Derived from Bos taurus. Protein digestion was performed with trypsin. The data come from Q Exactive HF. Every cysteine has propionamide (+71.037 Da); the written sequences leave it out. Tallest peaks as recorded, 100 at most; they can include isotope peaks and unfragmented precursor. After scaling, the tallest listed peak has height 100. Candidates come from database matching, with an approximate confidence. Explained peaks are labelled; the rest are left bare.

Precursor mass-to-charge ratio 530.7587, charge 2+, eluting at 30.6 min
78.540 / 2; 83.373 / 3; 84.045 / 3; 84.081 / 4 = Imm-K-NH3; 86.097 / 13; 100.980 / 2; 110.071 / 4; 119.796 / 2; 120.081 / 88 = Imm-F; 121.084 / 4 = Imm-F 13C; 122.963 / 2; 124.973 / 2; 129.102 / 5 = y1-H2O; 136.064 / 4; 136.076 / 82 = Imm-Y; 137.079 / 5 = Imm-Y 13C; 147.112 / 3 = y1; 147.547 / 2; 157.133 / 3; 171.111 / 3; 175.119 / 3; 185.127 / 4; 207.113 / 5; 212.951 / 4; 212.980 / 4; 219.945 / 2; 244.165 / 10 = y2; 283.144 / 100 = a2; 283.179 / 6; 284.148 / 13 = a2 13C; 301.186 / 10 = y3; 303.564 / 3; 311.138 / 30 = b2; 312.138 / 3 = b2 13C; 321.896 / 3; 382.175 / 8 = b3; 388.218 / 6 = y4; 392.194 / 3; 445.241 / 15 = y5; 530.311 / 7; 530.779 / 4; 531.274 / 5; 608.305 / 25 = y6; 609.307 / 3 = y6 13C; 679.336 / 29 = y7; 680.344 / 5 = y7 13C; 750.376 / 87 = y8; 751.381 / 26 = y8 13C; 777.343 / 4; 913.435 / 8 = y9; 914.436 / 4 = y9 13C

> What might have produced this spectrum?
FYAAYGSGPK
How sure: secure, 99%

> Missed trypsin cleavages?
No missed cleavages.